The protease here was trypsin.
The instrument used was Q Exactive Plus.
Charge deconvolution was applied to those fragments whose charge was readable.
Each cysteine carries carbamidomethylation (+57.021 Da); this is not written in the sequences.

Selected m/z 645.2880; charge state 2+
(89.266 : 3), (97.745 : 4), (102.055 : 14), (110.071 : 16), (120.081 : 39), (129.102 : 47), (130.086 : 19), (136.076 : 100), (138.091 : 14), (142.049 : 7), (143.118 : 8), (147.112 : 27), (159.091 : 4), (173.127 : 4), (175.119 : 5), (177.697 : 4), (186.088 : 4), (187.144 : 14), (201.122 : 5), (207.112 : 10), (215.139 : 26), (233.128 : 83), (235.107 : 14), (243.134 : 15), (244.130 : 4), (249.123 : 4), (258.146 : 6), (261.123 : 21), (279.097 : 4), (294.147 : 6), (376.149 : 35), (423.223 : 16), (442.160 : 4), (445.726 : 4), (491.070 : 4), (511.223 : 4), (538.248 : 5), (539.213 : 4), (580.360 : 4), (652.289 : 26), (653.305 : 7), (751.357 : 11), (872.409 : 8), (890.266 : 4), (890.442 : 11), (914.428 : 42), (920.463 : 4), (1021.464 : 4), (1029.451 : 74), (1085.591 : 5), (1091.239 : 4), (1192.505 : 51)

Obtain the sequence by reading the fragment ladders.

Precursor m/z 645.2880 at 2+ works out to 1288.561 Da neutral mass.

Stepping through the y ions from the C-terminus, beginning from water plus a proton (19.018):
y1 147.112: +128.094 = K
y3 423.223: +276.111 = tentatively E + F, order unknown
y4 538.248: +115.025 = D
y5 652.289: +114.041 = N
y6 751.357: +99.068 = V
y7 914.428: +163.071 = Y
y8 1029.451: +115.023 = D
y9 1192.505: +163.054 = Y
Intact peptide (MH+) less the final y ion: 97.06 = P

Reading the b ions from the N-terminus, with a proton (1.007) as the start:
b2 261.123: +260.116 = tentatively L/I + M(+15.99), or P + Y, order unknown
b3 376.149: +115.026 = D
b4 539.213: +163.064 = Y

Together the steps give PYDYVND[276.111 Da]K, with each open stretch written as its mass.

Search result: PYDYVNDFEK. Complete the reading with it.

276.111 Da is FE, whose residues add up to 276.111.
Its calculated mass is 1288.561 Da, and the precursor gives 1288.561.

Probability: 0.99
Fragment ions:
* 102.055 = imm(E)
* 120.081 = imm(F)
* 129.102 = y1-H2O
* 130.086 = y1-NH3
* 136.076 = imm(Y)
* 147.112 = y1
* 233.128 = a2
* 258.146 = y2-H2O
* 261.123 = b2
* 279.097 = int. YD
* 376.149 = b3
* 423.223 = y3
* 442.160 = int. YDY
* 538.248 = y4
* 539.213 = b4
* 652.289 = y5
* 751.357 = y6
* 914.428 = y7
* 1029.451 = y8
* 1192.505 = y9